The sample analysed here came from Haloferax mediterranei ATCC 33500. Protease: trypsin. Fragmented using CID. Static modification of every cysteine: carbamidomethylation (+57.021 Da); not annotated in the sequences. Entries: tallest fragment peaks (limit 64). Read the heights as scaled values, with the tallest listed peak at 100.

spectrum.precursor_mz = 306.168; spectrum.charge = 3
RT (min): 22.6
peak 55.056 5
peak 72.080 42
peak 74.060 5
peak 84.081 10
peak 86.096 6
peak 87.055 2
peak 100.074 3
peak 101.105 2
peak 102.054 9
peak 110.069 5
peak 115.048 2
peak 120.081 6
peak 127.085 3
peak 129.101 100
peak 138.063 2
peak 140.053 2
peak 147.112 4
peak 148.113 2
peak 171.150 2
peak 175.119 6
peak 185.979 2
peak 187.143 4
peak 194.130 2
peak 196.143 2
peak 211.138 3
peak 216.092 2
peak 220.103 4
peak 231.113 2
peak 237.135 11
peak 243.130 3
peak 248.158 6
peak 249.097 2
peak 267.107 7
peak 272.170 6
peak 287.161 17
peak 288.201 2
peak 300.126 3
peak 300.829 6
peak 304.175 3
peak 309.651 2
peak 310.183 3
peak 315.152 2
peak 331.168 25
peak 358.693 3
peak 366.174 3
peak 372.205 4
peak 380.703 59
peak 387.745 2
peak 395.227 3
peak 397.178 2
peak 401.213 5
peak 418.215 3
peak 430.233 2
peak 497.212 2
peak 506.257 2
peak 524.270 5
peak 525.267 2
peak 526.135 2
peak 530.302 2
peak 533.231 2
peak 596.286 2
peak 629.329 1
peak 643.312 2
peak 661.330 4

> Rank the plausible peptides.
GVVHEFTK (0.99)

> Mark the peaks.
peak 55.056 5 unassigned
peak 72.080 42 imm(V)
peak 74.060 5 y1^2
peak 84.081 10 imm(K-17)
peak 86.096 6 unassigned
peak 87.055 2 unassigned
peak 100.074 3 unassigned
peak 101.105 2 imm(K)
peak 102.054 9 imm(E)
peak 110.069 5 imm(H)
peak 115.048 2 unassigned
peak 120.081 6 imm(F)
peak 127.085 3 unassigned
peak 129.101 100 a2
peak 138.063 2 unassigned
peak 140.053 2 unassigned
peak 147.112 4 y1
peak 148.113 2 unassigned
peak 171.150 2 unassigned
peak 175.119 6 unassigned
peak 185.979 2 unassigned
peak 187.143 4 unassigned
peak 194.130 2 unassigned
peak 196.143 2 unassigned
peak 211.138 3 unassigned
peak 216.092 2 unassigned
peak 220.103 4 unassigned
peak 231.113 2 unassigned
peak 237.135 11 int. VH
peak 243.130 3 unassigned
peak 248.158 6 y2
peak 249.097 2 int. HE-18
peak 267.107 7 int. HE
peak 272.170 6 unassigned
peak 287.161 17 y7^3
peak 288.201 2 unassigned
peak 300.126 3 unassigned
peak 300.829 6 unassigned
peak 304.175 3 unassigned
peak 309.651 2 unassigned
peak 310.183 3 unassigned
peak 315.152 2 unassigned
peak 331.168 25 y5^2
peak 358.693 3 unassigned
peak 366.174 3 int. VHE
peak 372.205 4 unassigned
peak 380.703 59 y6^2
peak 387.745 2 unassigned
peak 395.227 3 y3
peak 397.178 2 unassigned
peak 401.213 5 unassigned
peak 418.215 3 unassigned
peak 430.233 2 y7^2
peak 497.212 2 unassigned
peak 506.257 2 y4-18
peak 524.270 5 y4
peak 525.267 2 unassigned
peak 526.135 2 unassigned
peak 530.302 2 unassigned
peak 533.231 2 unassigned
peak 596.286 2 unassigned
peak 629.329 1 unassigned
peak 643.312 2 y5-18
peak 661.330 4 y5